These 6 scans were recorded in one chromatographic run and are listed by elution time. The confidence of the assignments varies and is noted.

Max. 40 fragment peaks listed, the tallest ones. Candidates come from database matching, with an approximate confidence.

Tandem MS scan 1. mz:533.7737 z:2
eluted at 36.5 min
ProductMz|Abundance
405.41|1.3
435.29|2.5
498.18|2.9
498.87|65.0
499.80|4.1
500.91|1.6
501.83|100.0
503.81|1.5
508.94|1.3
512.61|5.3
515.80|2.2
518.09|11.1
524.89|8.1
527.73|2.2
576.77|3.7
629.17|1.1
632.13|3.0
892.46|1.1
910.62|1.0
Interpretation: [+229.1629]-SEGEIM[+15.9949]R, probability 65%; [+229.1629]-SDAEIM[+15.9949]R, probability 25%
The evidence is split between these peptides.
Labelled peaks (top candidate):
y3 435.29
b4 632.13
b6 892.46
prec-H2O++ 524.89

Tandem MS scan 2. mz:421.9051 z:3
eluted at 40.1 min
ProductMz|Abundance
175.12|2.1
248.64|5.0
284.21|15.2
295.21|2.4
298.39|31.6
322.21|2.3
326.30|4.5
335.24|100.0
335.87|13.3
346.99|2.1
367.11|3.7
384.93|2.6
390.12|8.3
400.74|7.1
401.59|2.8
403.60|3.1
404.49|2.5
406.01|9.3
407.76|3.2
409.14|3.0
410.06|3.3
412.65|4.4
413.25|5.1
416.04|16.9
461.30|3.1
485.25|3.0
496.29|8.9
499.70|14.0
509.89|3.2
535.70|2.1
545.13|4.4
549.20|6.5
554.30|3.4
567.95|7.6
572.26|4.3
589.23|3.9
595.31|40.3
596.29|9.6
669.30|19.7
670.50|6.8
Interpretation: [+229.1629]-HEVPSNVPR, probability 99%
Protein's organism: Paratrimastix pyriformis
Labelled peaks:
y1 175.12
y4 485.25
y5 572.26
y6 669.30
y6++ 335.24
b1 367.11
b2 496.29
b3 595.31
b3++ 298.39
b5++ 390.12
y5-H2O 554.30
prec-H2O+++ 416.04
b3 iso1 596.29

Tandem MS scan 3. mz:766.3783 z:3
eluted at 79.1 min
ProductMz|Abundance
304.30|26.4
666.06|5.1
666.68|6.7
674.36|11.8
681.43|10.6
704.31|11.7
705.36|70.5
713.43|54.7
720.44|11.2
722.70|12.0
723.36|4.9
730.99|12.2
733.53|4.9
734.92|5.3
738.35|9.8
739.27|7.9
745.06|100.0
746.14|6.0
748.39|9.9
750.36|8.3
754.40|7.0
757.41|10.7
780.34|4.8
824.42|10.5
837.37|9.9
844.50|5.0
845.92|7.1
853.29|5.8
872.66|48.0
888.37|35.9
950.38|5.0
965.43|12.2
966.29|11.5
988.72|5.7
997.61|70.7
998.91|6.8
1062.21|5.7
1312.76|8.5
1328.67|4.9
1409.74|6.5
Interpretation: [+229.1629]-ANM[+15.9949]TGPAPPAGHLVMTSDER, probability 98%
Protein's organism: Paratrimastix pyriformis
Labelled peaks:
y2 304.30
y6 738.35
y7 837.37
y8 950.38
y12 1312.76
y13 1409.74
y13++ 705.36
y19++ 998.91
y19+++ 666.68
b5 720.44
b7 888.37
b12++ 674.36
b13++ 730.99
b15++ 845.92
b18++ 997.61
b19++ 1062.21
b18-H2O++ 988.72

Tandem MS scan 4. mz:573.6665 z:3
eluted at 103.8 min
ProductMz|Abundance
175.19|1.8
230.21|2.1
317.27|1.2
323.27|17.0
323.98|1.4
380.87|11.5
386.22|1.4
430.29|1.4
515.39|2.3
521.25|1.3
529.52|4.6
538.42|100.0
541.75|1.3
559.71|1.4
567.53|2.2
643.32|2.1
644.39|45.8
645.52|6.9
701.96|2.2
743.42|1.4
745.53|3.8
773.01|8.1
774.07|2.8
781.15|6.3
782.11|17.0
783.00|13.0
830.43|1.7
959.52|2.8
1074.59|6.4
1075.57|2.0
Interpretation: [+229.1629]-SLVDWEDIK[+229.1629]R, probability 99%
Labelled peaks:
y3++ 323.27
y4++ 380.87
y6++ 538.42
y9++ 701.96
b1 317.27
b2 430.29
b4 644.39
b5 830.43
b6 959.52
b7 1074.59
b9++ 773.01
y2-NH3 515.39

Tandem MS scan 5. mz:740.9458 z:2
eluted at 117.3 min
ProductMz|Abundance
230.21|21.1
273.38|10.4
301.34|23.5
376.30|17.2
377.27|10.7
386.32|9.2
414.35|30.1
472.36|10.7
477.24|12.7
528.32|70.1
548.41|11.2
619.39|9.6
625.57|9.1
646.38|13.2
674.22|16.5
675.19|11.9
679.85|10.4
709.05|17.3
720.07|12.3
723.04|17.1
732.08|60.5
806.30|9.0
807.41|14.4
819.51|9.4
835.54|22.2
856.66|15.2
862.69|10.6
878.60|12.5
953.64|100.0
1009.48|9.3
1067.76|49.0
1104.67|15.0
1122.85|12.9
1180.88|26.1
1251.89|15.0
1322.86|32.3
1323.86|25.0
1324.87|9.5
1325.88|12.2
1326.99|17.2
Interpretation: [+229.1629]-AINPPLPVGFAR, probability 90%
Protein's organism: Paratrimastix pyriformis
Labelled peaks:
y6 646.38
y8 856.66
y9 953.64
y10 1067.76
y11 1180.88
b1 301.34
b2 414.35
b3 528.32
b4 625.57
b6 835.54
y3-NH3 376.30
a1 273.38
a2 386.32
prec-H2O++ 732.08

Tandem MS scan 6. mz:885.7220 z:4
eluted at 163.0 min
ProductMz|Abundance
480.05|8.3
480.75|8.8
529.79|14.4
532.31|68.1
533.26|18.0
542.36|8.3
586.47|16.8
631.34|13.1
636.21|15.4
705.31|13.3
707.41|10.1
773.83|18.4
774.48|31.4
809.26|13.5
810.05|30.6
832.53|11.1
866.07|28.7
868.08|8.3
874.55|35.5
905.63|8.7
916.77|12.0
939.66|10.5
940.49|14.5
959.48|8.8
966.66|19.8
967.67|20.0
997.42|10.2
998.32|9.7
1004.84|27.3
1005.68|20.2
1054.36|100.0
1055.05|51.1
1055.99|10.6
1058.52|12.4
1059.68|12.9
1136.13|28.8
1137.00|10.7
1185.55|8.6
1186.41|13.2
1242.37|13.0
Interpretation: [+229.1629]-LAQC[+57.0215]QEVLVNDYFLAPLK[+229.1629]DEFLENGR, probability 90%
Protein's organism: Paratrimastix pyriformis
Labelled peaks:
y13++ 866.07
y14++ 939.66
y18++ 1185.55
b3 542.36
b6 959.48
b7 1058.52
b13++ 905.63
b15++ 997.42

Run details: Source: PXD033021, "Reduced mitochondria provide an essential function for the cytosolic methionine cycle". Sampled organism(s): Paratrimastix pyriformis. The sample: material: cells; tmt channels: differential centrifugation subcellular fractions (LOPIT). Cleaved with trypsin. Mass spectrometer: Orbitrap Fusion. Fragmentation method: CID. Low-resolution MS/MS; allow 0.5 m/z on fragment masses.